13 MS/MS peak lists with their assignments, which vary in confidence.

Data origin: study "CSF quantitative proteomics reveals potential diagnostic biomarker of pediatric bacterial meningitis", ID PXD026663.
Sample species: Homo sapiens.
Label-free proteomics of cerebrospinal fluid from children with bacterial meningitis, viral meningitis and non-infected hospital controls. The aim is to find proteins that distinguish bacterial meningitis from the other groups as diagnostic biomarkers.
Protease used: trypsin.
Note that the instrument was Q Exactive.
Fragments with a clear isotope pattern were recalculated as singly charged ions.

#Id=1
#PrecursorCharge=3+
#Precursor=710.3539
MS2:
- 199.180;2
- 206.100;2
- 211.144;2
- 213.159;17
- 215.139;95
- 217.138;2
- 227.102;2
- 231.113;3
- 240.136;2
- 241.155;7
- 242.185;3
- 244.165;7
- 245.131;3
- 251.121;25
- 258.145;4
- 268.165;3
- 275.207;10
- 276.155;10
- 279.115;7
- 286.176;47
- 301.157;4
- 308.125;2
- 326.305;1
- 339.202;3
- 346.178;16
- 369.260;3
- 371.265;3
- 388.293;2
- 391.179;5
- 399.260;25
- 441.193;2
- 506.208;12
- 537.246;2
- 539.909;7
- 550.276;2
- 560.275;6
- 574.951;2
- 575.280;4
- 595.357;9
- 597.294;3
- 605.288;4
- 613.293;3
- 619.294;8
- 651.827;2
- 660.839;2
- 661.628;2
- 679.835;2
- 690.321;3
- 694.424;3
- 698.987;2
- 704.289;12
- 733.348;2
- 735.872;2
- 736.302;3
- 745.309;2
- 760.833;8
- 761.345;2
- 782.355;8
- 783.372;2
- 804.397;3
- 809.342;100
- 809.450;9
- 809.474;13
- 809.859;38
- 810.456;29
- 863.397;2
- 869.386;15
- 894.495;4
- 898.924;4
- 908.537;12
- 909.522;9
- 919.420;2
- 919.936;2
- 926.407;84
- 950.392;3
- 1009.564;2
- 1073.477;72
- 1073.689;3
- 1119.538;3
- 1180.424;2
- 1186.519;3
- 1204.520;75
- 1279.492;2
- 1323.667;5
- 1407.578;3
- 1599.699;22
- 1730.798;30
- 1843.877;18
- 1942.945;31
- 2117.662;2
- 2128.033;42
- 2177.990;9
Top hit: SVVLIPLGAVDDGEHSQNEK, carrying a sodium ion in place of a proton (+21.982 Da) at an undetermined site
Reliability: 40%
Neutral mass: 2128.040 Da
What each peak is:
251.12 → y4-NH3++
258.15 → y2-H2O+
268.17 → b3-H2O+
276.16 → y2+
286.18 → b3+
339.20 → internal PLGA
371.27 → a4+
399.26 → b4+
605.29 → y5+
704.29 → y13++
760.83 → y14++
950.39 → y8+
1407.58 → y13+
1599.70 → y15-H2O+
1730.80 → y16+
1843.88 → y17+
1942.95 → y18+

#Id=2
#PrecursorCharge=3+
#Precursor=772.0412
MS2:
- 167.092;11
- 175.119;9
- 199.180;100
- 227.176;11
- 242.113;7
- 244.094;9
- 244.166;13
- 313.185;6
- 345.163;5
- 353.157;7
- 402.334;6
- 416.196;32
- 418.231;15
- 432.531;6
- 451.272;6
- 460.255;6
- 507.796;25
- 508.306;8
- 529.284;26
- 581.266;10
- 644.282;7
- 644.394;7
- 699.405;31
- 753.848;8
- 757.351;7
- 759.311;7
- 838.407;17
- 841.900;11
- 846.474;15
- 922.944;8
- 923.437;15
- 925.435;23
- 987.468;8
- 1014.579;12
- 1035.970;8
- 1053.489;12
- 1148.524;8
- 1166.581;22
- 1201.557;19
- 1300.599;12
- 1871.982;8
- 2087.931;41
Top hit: LIDQYGTH[+57.0215]YLQSGSLGGEYR
Reliability: 35%
Neutral mass: 2313.102 Da
What each peak is:
175.12 → y1+
199.18 → a2+
227.18 → b2+
244.09 → internal DQ
353.16 → internal GTH[+57.0215]
581.27 → y5+
753.85 → y13-NH3++
838.41 → y8+
922.94 → y16++
925.44 → y9+
1035.97 → y18-NH3++
1053.49 → y10+
1148.52 → b9+
1166.58 → y11+
2087.93 → y18+

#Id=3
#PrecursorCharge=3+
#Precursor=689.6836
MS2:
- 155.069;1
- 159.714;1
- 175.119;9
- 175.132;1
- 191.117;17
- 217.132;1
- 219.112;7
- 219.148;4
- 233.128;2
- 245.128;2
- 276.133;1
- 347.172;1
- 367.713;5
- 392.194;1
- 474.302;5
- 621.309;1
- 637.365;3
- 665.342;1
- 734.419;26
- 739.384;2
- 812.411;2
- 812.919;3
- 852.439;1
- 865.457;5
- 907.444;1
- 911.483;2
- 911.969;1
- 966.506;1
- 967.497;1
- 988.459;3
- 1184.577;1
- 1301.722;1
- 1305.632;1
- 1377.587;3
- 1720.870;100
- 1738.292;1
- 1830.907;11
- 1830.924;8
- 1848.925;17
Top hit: AFQPFFVELTMPYSVIR with a sodium ion in place of a proton (+21.982 Da) (unlocalised)
Reliability: 90%
Neutral mass: 2066.029 Da
What each peak is:
175.12 → y1+
191.12 → a2+
217.13 → internal PF-CO
219.11 → b2+
245.13 → internal PF
276.13 → internal FQ
347.17 → b3+
367.71 → y6++
392.19 → internal PFF
474.30 → y4+
637.37 → y5+
665.34 → y11++
734.42 → y6+
812.41 → y13++
812.92 → y13++ iso1
865.46 → y7+
966.51 → y8+
988.46 → b8+
1184.58 → b10-H2O+
1720.87 → y14+
1830.92 → y15-H2O+
1848.93 → y15+

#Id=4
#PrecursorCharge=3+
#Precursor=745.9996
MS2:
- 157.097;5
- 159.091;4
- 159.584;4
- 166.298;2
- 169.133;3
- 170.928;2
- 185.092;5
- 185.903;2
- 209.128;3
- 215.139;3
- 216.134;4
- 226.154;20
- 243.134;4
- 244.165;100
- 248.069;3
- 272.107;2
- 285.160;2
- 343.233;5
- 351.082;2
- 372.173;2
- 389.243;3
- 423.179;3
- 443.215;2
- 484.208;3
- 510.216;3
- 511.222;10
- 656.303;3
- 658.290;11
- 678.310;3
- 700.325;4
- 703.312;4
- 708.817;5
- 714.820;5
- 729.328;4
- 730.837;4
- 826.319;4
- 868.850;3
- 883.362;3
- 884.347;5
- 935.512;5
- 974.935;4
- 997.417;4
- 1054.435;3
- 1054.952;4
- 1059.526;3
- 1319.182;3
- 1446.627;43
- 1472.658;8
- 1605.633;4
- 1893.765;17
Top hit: KC[+57.0215]SYTEDAQC[+57.0215]IDGTIEVPK + a sodium ion in place of a proton (+21.982 Da) (site open)
Reliability: 40%
Neutral mass: 2234.977 Da
What each peak is:
226.15 → y2-H2O+
244.17 → y2+
272.11 → b2-NH3+
343.23 → y3+
826.32 → b14++
884.35 → b7+
1054.44 → y18++
1893.77 → b16+

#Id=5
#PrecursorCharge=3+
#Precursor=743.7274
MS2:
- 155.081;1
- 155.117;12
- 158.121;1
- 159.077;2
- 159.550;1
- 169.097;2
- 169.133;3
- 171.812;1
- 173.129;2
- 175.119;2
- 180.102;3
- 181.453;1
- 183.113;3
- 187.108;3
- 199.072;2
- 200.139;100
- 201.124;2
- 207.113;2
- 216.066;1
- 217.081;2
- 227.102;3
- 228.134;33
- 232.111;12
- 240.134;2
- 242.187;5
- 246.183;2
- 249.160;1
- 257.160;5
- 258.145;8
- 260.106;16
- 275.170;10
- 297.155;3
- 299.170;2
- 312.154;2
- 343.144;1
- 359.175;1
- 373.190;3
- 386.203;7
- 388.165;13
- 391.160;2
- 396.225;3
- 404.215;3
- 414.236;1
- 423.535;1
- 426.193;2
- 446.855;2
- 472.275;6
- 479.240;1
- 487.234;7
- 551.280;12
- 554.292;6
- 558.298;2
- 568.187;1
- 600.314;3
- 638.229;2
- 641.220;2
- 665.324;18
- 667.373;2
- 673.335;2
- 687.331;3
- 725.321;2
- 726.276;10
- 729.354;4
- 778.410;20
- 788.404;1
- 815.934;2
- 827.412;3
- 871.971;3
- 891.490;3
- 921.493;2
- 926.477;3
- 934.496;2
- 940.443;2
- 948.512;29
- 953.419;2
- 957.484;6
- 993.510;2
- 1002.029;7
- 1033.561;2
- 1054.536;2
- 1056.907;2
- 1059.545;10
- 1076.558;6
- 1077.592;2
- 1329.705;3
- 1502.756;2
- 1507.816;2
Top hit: [+57.0215]-AVC[+57.0215]VLKGDGPVQGIINFEQK
Reliability: 75%
Neutral mass: 2228.160 Da
What each peak is:
155.08 → internal GP
200.14 → a2+
228.13 → b2+
232.11 → internal VC[+57.0215]-CO
242.19 → internal LK
257.16 → y2-H2O+
258.15 → y2-NH3+
260.11 → internal VC[+57.0215]
275.17 → y2+
299.17 → internal QGI
359.18 → internal VC[+57.0215]V
373.19 → internal C[+57.0215]VL
386.20 → y3-H2O+
388.17 → b3+
391.16 → internal NFE
404.22 → y3+
414.24 → internal LKGD
479.24 → b9++
487.23 → b4+
551.28 → y4+
600.31 → b5+
665.32 → y5+
778.41 → y6+
871.97 → y16++
891.49 → y7+
921.49 → y17++
940.44 → b9-NH3+
948.51 → y8+
957.48 → b9+
1054.54 → b10+
1059.55 → y9-NH3+
1076.56 → y9+
1329.71 → y12+

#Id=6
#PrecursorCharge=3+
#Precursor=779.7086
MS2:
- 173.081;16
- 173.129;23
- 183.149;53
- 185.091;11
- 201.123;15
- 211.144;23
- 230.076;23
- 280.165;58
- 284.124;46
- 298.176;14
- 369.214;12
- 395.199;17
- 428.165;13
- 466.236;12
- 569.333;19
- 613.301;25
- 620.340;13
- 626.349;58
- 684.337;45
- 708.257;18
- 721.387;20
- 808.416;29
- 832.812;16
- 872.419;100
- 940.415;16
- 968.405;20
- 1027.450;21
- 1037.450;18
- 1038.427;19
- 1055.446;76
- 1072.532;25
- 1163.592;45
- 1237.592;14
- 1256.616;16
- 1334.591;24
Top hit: NDNDNIFLSPLSISTAFAM[+15.9949]TK with a sodium ion in place of a proton (+21.982 Da); the site is not settled
Reliability: 90%
Neutral mass: 2336.104 Da
What each peak is:
173.13 → internal LS-CO
183.15 → internal PL-CO
185.09 → internal SP
201.12 → internal LS
211.14 → internal PL
230.08 → b2+
280.17 → internal LSP-H2O
298.18 → internal LSP
395.20 → y3+
466.24 → y4+
613.30 → y5+
620.34 → y6-CH4SO+
684.34 → y6+
708.26 → b6+
721.39 → y7-CH4SO+
808.42 → y8-CH4SO+
872.42 → y8+
940.42 → a8+
968.41 → b8+
1027.45 → a9+
1038.43 → b9-NH3+
1055.45 → b9+
1072.53 → y10+
1334.59 → b12-H2O+

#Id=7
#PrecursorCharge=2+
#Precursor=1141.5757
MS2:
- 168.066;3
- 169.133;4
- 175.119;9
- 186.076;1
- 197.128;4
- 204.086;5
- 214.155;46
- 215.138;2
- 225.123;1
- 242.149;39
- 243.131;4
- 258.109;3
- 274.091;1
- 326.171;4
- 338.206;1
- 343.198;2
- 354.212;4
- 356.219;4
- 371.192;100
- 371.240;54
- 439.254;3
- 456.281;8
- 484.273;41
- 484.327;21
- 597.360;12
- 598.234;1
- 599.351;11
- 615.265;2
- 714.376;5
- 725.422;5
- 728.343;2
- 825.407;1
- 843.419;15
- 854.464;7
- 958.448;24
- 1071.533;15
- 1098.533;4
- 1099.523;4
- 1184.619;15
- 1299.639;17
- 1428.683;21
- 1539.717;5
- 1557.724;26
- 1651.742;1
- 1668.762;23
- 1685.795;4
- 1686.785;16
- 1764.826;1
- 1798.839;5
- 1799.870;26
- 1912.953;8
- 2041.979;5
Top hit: [+57.0215]-ALEILQEEDLIDEDDIPVR
Reliability: 75%
Neutral mass: 2281.137 Da
What each peak is:
169.13 → internal PV-CO
175.12 → y1+
197.13 → internal PV
214.16 → a2+
242.15 → b2+
258.11 → internal QE
326.17 → internal DIP
338.21 → internal LEI-H2O
343.20 → a3+
354.21 → y3-NH3+
356.22 → internal LEI
371.19 → b3+
371.24 → y3+
456.28 → a4+
484.27 → b4+
484.33 → y4+
597.36 → b5+
599.35 → y5+
714.38 → y6+
725.42 → b6+
825.41 → y7-H2O+
843.42 → y7+
854.46 → b7+
958.45 → y8+
1071.53 → y9+
1098.53 → b9+
1184.62 → y10+
1299.64 → y11+
1428.68 → y12+
1539.72 → y13-H2O+
1557.72 → y13+
1668.76 → y14-NH3+
1685.80 → y14+
1798.84 → b15+

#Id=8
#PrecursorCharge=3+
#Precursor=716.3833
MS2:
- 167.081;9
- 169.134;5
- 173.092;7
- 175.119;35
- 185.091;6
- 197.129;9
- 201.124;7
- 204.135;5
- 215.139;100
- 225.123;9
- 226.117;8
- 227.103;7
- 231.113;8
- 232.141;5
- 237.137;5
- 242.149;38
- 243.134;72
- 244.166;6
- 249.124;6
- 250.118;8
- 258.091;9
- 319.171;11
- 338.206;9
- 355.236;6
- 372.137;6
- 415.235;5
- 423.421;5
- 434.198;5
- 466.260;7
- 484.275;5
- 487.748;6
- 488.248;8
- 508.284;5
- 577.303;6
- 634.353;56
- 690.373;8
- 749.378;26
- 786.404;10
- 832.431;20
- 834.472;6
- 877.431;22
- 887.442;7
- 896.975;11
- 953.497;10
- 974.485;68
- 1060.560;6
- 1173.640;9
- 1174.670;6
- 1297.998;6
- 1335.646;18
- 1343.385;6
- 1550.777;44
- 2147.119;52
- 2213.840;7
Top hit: ELLQLSKPELPQDGTSTLR plus a sodium ion in place of a proton (+21.982 Da), site not determined
Reliability: 90%
Neutral mass: 2146.128 Da
What each peak is:
175.12 → y1+
201.12 → internal LS
215.14 → a2+
225.12 → b2-H2O+
226.12 → internal PQ
242.15 → internal LQ
243.13 → b2+
338.21 → b3-H2O+
466.26 → b4-H2O+
484.28 → b4+
487.75 → y9++
634.35 → y6+
749.38 → y7+
832.43 → y15++
877.43 → y8+
974.49 → y9+
1060.56 → b9+
1173.64 → b10+
1335.65 → y12+
1550.78 → y14+
2147.12 → precursor+

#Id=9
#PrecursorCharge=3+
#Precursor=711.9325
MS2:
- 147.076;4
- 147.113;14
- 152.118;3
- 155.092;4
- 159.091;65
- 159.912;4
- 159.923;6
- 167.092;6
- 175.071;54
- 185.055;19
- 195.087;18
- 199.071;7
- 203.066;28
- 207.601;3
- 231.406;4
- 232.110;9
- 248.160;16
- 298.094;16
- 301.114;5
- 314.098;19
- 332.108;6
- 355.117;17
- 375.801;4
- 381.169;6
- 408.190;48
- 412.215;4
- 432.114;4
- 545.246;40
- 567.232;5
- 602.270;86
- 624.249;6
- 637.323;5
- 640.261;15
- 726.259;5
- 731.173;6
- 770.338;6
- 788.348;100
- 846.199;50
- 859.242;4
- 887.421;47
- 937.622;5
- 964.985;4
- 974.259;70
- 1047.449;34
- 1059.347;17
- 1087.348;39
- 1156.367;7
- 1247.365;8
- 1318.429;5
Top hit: DSEC[+57.0215]C[+57.0215]GDQLC[+57.0215]VWGHC[+57.0215]TK, carrying a sodium ion in place of a proton (+21.982 Da) at an undetermined site
Reliability: 90%
Neutral mass: 2132.776 Da
What each peak is:
147.11 → y1+
159.09 → W immonium
167.09 → internal GH-CO
175.07 → a2+
185.06 → b2-H2O+
195.09 → internal GH
203.07 → b2+
248.16 → y2+
298.09 → internal HC[+57.0215]
314.10 → b3-H2O+
332.11 → b3+
355.12 → internal GHC[+57.0215]
381.17 → internal WGH
408.19 → y3+
545.25 → y4+
602.27 → y5+
770.34 → y6-H2O+
788.35 → y6+
846.20 → b7+
887.42 → y7+
974.26 → b8+
1047.45 → y8+
1059.35 → a9+
1087.35 → b9+
1247.37 → b10+

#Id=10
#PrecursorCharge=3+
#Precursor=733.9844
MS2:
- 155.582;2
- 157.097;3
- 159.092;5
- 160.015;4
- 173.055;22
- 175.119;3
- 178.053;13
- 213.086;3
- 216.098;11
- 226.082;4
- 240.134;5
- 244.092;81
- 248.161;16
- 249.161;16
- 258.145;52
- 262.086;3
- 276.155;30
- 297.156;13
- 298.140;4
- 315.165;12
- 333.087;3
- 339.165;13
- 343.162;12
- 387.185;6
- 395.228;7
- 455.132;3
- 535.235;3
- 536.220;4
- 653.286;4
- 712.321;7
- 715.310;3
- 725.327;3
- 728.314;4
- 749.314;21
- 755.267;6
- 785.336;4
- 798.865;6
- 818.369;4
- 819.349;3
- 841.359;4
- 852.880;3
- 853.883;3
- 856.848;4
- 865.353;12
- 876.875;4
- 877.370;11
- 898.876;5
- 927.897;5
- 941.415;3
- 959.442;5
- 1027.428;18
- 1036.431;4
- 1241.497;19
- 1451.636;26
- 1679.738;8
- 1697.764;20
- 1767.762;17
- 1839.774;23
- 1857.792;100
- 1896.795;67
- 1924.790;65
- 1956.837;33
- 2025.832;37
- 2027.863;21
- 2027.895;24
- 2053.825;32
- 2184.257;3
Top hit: GDAVC[+57.0215]TESGWRPLPSC[+57.0215]EEK + a sodium ion in place of a proton (+21.982 Da) (site open)
Reliability: 90%
Neutral mass: 2198.931 Da
What each peak is:
159.09 → W immonium
173.06 → b2+
216.10 → a3+
226.08 → b3-H2O+
244.09 → b3+
258.15 → y2-H2O+
262.09 → internal C[+57.0215]T
276.16 → y2+
315.17 → a4+
343.16 → b4+
387.19 → y3-H2O+
395.23 → internal PLPS
728.31 → precursor-NH3+++
749.31 → y6+
755.27 → b7+
798.87 → y13++
818.37 → b15++
959.44 → y8+
1027.43 → b18++
1241.50 → b11+
1451.64 → b13+
1679.74 → y14-H2O+
1697.76 → y14+
1839.77 → y15-H2O+
1857.79 → y15+
1896.80 → a17+
1924.79 → b17+
1956.84 → y16+
2025.83 → a18+
2027.90 → y17+
2053.83 → b18+

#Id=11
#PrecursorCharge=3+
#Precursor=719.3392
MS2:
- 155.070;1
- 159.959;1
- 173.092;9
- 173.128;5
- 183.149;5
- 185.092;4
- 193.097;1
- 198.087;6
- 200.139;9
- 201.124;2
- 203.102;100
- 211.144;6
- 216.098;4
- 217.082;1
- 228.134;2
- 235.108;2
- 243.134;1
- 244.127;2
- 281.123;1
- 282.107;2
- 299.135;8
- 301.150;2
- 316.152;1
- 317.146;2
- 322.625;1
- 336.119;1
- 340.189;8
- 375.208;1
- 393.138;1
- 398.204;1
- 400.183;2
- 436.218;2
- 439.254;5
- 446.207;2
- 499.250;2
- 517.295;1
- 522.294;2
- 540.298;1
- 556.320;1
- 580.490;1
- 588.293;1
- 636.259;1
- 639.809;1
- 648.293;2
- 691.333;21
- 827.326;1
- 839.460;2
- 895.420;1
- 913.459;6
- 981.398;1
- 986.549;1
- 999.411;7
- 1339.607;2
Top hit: TAAGYGDFSEPLEVTTNTVPS
Reliability: 90%
PTMs: none | Chemical formula: C94H142N22O36 | Error: +0.0 ppm | Neutral mass: 2154.996 Da | Order taken from the database: T1-A2, Y5-D7, F8-E10, P11-V19, P20-S21
What each peak is:
173.09 → b2+
173.13 → internal VT-CO
183.15 → internal PL-CO
185.09 → y2-H2O+
198.09 → internal TN-H2O
201.12 → internal VT
203.10 → y2+
211.14 → internal PL
216.10 → internal TN
217.08 → internal SE
235.11 → internal FS
243.13 → internal LE
244.13 → b3+
299.14 → internal TTN-H2O
301.15 → b4+
317.15 → internal TTN
336.12 → internal YGD
340.19 → internal EPL
393.14 → internal GYGD
439.25 → internal PLEV
446.21 → b5-H2O+
499.25 → y5-H2O+
540.30 → internal PLEVT
636.26 → b7+
981.40 → b10-H2O+
999.41 → b10+

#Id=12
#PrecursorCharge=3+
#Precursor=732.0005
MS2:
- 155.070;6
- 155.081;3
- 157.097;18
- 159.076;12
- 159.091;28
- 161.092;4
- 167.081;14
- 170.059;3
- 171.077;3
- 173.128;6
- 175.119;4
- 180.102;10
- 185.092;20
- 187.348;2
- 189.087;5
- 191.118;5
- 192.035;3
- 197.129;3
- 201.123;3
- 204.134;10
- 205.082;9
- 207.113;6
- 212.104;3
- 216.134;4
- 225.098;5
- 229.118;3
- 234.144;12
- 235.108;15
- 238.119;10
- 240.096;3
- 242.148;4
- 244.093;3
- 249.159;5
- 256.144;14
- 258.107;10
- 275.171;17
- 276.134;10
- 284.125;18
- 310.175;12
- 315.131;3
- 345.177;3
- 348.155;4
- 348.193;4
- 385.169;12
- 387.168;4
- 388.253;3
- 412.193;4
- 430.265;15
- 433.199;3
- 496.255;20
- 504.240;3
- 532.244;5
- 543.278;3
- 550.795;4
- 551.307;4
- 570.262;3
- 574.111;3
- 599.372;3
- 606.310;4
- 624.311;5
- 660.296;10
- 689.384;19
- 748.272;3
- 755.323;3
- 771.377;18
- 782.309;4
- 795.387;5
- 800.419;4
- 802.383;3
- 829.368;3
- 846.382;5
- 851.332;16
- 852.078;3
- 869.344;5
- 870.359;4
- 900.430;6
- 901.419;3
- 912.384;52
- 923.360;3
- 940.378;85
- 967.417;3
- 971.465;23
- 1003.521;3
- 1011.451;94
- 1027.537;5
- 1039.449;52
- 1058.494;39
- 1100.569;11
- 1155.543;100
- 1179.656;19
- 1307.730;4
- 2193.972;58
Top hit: GTLQC[+57.0215]EASAVPSAEFQWYK with a sodium ion in place of a proton (+21.982 Da); the site is not settled
Reliability: 90%
Neutral mass: 2192.980 Da
What each peak is:
159.08 → b2+
159.09 → W immonium
310.18 → y2+
348.16 → internal AEF
385.17 → internal PSAE
496.26 → y3+
624.31 → y4+
660.30 → internal PSAEFQ
771.38 → y5+
782.31 → b7+
851.33 → b8-H2O+
869.34 → b8+
900.43 → y6+
912.38 → a9+
923.36 → b9-NH3+
940.38 → b9+
971.47 → y7+
1011.45 → a10+
1039.45 → b10+
1058.49 → y8+
1155.54 → y9+
2193.97 → precursor+

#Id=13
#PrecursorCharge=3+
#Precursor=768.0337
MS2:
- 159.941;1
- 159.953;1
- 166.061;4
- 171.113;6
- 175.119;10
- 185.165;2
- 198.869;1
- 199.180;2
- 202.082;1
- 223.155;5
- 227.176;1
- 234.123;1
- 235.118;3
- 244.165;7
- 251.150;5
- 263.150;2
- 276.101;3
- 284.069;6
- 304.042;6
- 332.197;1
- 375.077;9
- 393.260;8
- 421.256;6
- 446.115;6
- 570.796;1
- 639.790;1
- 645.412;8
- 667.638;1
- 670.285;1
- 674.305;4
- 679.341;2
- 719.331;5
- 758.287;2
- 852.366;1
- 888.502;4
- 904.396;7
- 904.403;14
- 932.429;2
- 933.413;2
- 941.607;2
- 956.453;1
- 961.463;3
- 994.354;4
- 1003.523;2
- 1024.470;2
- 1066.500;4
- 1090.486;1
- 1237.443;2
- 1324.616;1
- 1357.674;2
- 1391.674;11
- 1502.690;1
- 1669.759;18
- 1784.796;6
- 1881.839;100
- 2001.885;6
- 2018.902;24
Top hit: AVIHPDYDAASHDQDIMLLR and a sodium ion in place of a proton (+21.982 Da), position not fixed by the fragments
Reliability: 90%
Neutral mass: 2301.079 Da
What each peak is:
171.11 → b2+
175.12 → y1+
199.18 → internal LL-CO
223.16 → internal IH-CO
227.18 → internal LL
235.12 → internal HP
251.15 → internal IH
393.26 → a4+
421.26 → b4+
570.80 → y9++
645.41 → y5+
888.50 → y7+
932.43 → y16-H2O++
933.41 → b8+
1003.52 → y8+
1066.50 → y18++
1669.76 → y14+
1784.80 → y15+
1881.84 → y16+
2001.89 → y17-NH3+
2018.90 → y17+